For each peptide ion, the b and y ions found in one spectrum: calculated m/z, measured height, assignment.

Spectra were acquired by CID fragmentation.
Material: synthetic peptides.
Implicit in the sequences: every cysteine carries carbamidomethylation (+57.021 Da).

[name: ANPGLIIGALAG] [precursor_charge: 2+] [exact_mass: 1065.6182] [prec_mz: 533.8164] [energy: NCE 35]
|| Product m/z || I(rel) % || Annotation ||
|| 186.09 || 5 || b2+ ||
|| 260.16 || 4 || y3+ ||
|| 331.20 || 4 || y4+ ||
|| 340.16 || 2 || b4+ ||
|| 388.22 || 29 || y5+ ||
|| 453.25 || 43 || b5+ ||
|| 501.30 || 100 || y6+ ||
|| 566.33 || 85 || b6+ ||
|| 614.39 || 45 || y7+ ||
|| 679.41 || 38 || b7+ ||
|| 727.47 || 4 || y8+ ||
|| 736.44 || 8 || b8+ ||
|| 807.47 || 12 || b9+ ||
|| 881.55 || 10 || y10+ ||
|| 920.56 || 11 || b10+ ||
|| 991.59 || 1 || b11+ ||
END

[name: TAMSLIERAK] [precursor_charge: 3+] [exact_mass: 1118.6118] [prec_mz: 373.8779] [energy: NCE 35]
|| Product m/z || I(rel) % || Annotation ||
|| 173.09 || 14 || b2+ ||
|| 365.23 || 4 || y6++ ||
|| 408.75 || 9 || y7++ ||
|| 474.27 || 100 || y8++ ||
|| 503.29 || 3 || y4+ ||
|| 504.25 || 2 || b5+ ||
|| 509.79 || 27 || y9++ ||
END

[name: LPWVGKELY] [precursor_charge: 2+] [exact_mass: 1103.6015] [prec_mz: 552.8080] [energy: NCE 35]
|| Product m/z || I(rel) % || Annotation ||
|| 182.08 || 9 || y1+ ||
|| 211.14 || 6 || b2+ ||
|| 295.17 || 5 || y2+ ||
|| 397.22 || 12 || b3+ ||
|| 405.73 || 8 || b7++ ||
|| 424.21 || 1 || y3+ ||
|| 447.74 || 27 || y7++ ||
|| 462.27 || 18 || b8++ ||
|| 496.29 || 100 || b4+ ||
|| 609.32 || 45 || y5+ ||
|| 681.41 || 3 || b6+ ||
|| 708.39 || 24 || y6+ ||
|| 810.45 || 9 || b7+ ||
|| 894.47 || 31 || y7+ ||
|| 923.53 || 17 || b8+ ||
|| 991.52 || 4 || y8+ ||
END

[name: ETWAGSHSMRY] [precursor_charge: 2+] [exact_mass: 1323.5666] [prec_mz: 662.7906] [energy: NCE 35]
|| Product m/z || I(rel) % || Annotation ||
|| 338.18 || 5 || y2+ ||
|| 347.16 || 2 || y5++ ||
|| 390.68 || 1 || y6++ ||
|| 417.18 || 5 || b3+ ||
|| 419.19 || 6 || y7++ ||
|| 428.68 || 4 || b8++ ||
|| 454.71 || 8 || y8++ ||
|| 469.22 || 7 || y3+ ||
|| 488.21 || 8 || b4+ ||
|| 545.24 || 3 || b5+ ||
|| 547.75 || 50 || y9++ ||
|| 556.25 || 26 || y4+ ||
|| 572.25 || 100 || b10++ ||
|| 598.27 || 17 || y10++ ||
|| 632.27 || 4 || b6+ ||
|| 693.31 || 19 || y5+ ||
|| 769.33 || 6 || b7+ ||
|| 780.35 || 14 || y6+ ||
|| 837.37 || 59 || y7+ ||
|| 856.36 || 3 || b8+ ||
|| 908.40 || 25 || y8+ ||
|| 987.40 || 1 || b9+ ||
|| 1094.48 || 5 || y9+ ||
|| 1143.50 || 24 || b10+ ||
END

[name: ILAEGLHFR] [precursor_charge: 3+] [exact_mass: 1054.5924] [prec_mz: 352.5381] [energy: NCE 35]
|| Product m/z || I(rel) % || Annotation ||
|| 227.18 || 10 || b2+ ||
|| 315.18 || 3 || y5++ ||
|| 379.70 || 1 || y6++ ||
|| 415.22 || 100 || y7++ ||
|| 471.76 || 30 || y8++ ||
|| 629.35 || 1 || y5+ ||
END

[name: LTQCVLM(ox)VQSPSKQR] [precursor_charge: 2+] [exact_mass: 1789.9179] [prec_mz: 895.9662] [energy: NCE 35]
|| Product m/z || I(rel) % || Annotation ||
|| 303.18 || 9 || y2+ ||
|| 343.20 || 3 || b3+ ||
|| 431.27 || 6 || y3+ ||
|| 503.23 || 6 || b4+ ||
|| 518.30 || 6 || y4+ ||
|| 538.78 || 3 || y9++ ||
|| 595.32 || 4 || y10++ ||
|| 602.30 || 13 || b5+ ||
|| 615.36 || 77 || y5+ ||
|| 644.86 || 4 || y11++ ||
|| 702.39 || 100 || y6+ ||
|| 715.38 || 11 || b6+ ||
|| 724.87 || 19 || y12++ ||
|| 744.88 || 1 || b13++ ||
|| 788.90 || 51 || y13++ ||
|| 808.91 || 6 || b14++ ||
|| 830.45 || 89 || y7+ ||
|| 839.42 || 19 || y14++ ||
|| 862.42 || 24 || b7+ ||
|| 929.52 || 64 || y8+ ||
|| 961.48 || 16 || b8+ ||
|| 1076.55 || 43 || y9+ ||
|| 1089.54 || 13 || b9+ ||
|| 1176.58 || 17 || b10+ ||
|| 1189.64 || 64 || y10+ ||
|| 1288.70 || 13 || y11+ ||
|| 1360.66 || 3 || b12+ ||
|| 1448.73 || 9 || y12+ ||
|| 1488.75 || 3 || b13+ ||
|| 1616.81 || 7 || b14+ ||
END

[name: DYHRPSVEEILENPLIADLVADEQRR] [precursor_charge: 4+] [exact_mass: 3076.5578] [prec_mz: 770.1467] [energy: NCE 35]
|| Product m/z || I(rel) % || Annotation ||
|| 294.66 || 2 || y4++ ||
|| 416.16 || 2 || b3+ ||
|| 428.21 || 1 || b7++ ||
|| 492.73 || 8 || b8++ ||
|| 493.77 || 5 || y8++ ||
|| 499.28 || 5 || y13+++ ||
|| 537.29 || 2 || y14+++ ||
|| 557.25 || 64 || b9++ ||
|| 572.26 || 6 || b4+ ||
|| 586.80 || 5 || y10++ ||
|| 588.32 || 3 || y4+ ||
|| 613.79 || 43 || b10++ ||
|| 618.00 || 3 || y16+++ ||
|| 643.35 || 8 || y11++ ||
|| 655.70 || 2 || y17+++ ||
|| 670.34 || 35 || b11++ ||
|| 698.71 || 2 || y18+++ ||
|| 699.89 || 8 || y12++ ||
|| 703.35 || 2 || y5+ ||
|| 734.86 || 33 || b12++ ||
|| 735.71 || 8 || b19+++ ||
|| 741.73 || 10 || y19+++ ||
|| 748.41 || 68 || y13++ ||
|| 756.34 || 1 || b6+ ||
|| 791.88 || 9 || b13++ ||
|| 792.41 || 11 || b21+++ ||
|| 805.44 || 64 || y14++ ||
|| 830.76 || 2 || b22+++ ||
|| 836.11 || 7 || y22+++ ||
|| 840.40 || 1 || b14++ ||
|| 855.41 || 4 || b7+ ||
|| 869.96 || 100 || y15++ ||
|| 888.14 || 20 || y23+++ ||
|| 896.95 || 2 || b15++ ||
|| 926.50 || 79 || y16++ ||
|| 933.83 || 16 || y24+++ ||
|| 953.49 || 1 || b16++ ||
|| 983.04 || 20 || y17++ ||
|| 984.45 || 11 || b8+ ||
|| 986.54 || 4 || y8+ ||
|| 989.01 || 1 || b17++ ||
|| 1046.52 || 2 || b18++ ||
|| 1047.56 || 12 || y18++ ||
|| 1112.08 || 3 || y19++ ||
|| 1113.50 || 11 || b9+ ||
|| 1226.58 || 7 || b10+ ||
|| 1245.63 || 2 || b22++ ||
|| 1339.66 || 2 || b11+ ||
END

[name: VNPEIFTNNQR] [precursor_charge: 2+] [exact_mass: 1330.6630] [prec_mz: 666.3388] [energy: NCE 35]
|| Product m/z || I(rel) % || Annotation ||
|| 214.12 || 1 || b2+ ||
|| 417.22 || 2 || y3+ ||
|| 440.21 || 2 || b4+ ||
|| 531.26 || 3 || y4+ ||
|| 553.30 || 7 || b5+ ||
|| 559.78 || 100 || y9++ ||
|| 616.80 || 3 || y10++ ||
|| 632.31 || 6 || y5+ ||
|| 700.37 || 3 || b6+ ||
|| 779.38 || 16 || y6+ ||
|| 892.46 || 5 || y7+ ||
|| 915.46 || 1 || b8+ ||
|| 1118.56 || 9 || y9+ ||
END

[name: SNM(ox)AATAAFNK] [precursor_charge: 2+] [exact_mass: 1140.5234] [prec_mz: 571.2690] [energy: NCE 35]
|| Product m/z || I(rel) % || Annotation ||
|| 202.08 || 15 || b2+ ||
|| 261.16 || 21 || y2+ ||
|| 349.12 || 25 || b3+ ||
|| 408.22 || 53 || y3+ ||
|| 420.15 || 28 || b4+ ||
|| 470.73 || 76 || y9++ ||
|| 479.26 || 62 || y4+ ||
|| 491.19 || 38 || b5+ ||
|| 527.75 || 12 || y10++ ||
|| 550.30 || 47 || y5+ ||
|| 592.24 || 12 || b6+ ||
|| 651.35 || 96 || y6+ ||
|| 663.28 || 18 || b7+ ||
|| 722.38 || 88 || y7+ ||
|| 734.31 || 24 || b8+ ||
|| 793.42 || 100 || y8+ ||
|| 881.38 || 16 || b9+ ||
|| 940.46 || 43 || y9+ ||
|| 995.43 || 12 || b10+ ||
END

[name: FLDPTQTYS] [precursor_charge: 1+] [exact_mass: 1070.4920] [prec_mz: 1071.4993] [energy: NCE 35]
|| Product m/z || I(rel) % || Annotation ||
|| 498.22 || 1 || y4+ ||
|| 574.29 || 2 || b5+ ||
|| 696.32 || 30 || y6+ ||
|| 702.35 || 16 || b6+ ||
|| 803.39 || 35 || b7+ ||
|| 811.35 || 13 || y7+ ||
|| 966.46 || 100 || b8+ ||
END

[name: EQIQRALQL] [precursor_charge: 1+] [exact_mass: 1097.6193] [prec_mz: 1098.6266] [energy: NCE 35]
|| Product m/z || I(rel) % || Annotation ||
|| 371.19 || 2 || b3+ ||
|| 499.25 || 2 || b4+ ||
|| 600.38 || 7 || y5+ ||
|| 655.35 || 27 || b5+ ||
|| 726.39 || 9 || b6+ ||
|| 728.44 || 7 || y6+ ||
|| 839.47 || 18 || b7+ ||
|| 841.53 || 7 || y7+ ||
|| 967.53 || 79 || b8+ ||
|| 969.58 || 100 || y8+ ||
END

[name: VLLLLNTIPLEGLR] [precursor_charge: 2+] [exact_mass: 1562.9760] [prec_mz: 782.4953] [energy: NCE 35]
|| Product m/z || I(rel) % || Annotation ||
|| 326.24 || 8 || b3+ ||
|| 345.22 || 4 || y3+ ||
|| 439.33 || 12 || b4+ ||
|| 474.27 || 2 || y4+ ||
|| 552.41 || 15 || b5+ ||
|| 587.35 || 1 || y5+ ||
|| 666.45 || 7 || b6+ ||
|| 676.42 || 3 || y12++ ||
|| 684.40 || 100 || y6+ ||
|| 732.96 || 2 || y13++ ||
|| 767.50 || 12 || b7+ ||
|| 797.49 || 24 || y7+ ||
|| 880.59 || 23 || b8+ ||
|| 898.54 || 14 || y8+ ||
|| 1012.58 || 34 || y9+ ||
|| 1125.66 || 15 || y10+ ||
|| 1219.77 || 2 || b11+ ||
|| 1238.75 || 4 || y11+ ||
END

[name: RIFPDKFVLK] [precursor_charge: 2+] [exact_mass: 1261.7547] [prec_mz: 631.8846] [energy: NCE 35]
|| Product m/z || I(rel) % || Annotation ||
|| 260.20 || 33 || y2+ ||
|| 270.19 || 13 || b2+ ||
|| 315.17 || 5 || b5++ ||
|| 317.72 || 3 || y5++ ||
|| 359.27 || 18 || y3+ ||
|| 375.23 || 10 || y6++ ||
|| 417.26 || 100 || b3+ ||
|| 452.76 || 18 || b7++ ||
|| 497.29 || 3 || y8++ ||
|| 502.29 || 49 || b8++ ||
|| 506.33 || 41 || y4+ ||
|| 514.31 || 10 || b4+ ||
|| 553.83 || 3 || y9++ ||
|| 558.83 || 46 || b9++ ||
|| 749.46 || 3 || y6+ ||
|| 757.44 || 36 || b6+ ||
|| 846.51 || 13 || y7+ ||
|| 904.50 || 28 || b7+ ||
|| 993.58 || 3 || y8+ ||
|| 1003.57 || 90 || b8+ ||
|| 1106.66 || 8 || y9+ ||
|| 1116.66 || 90 || b9+ ||
END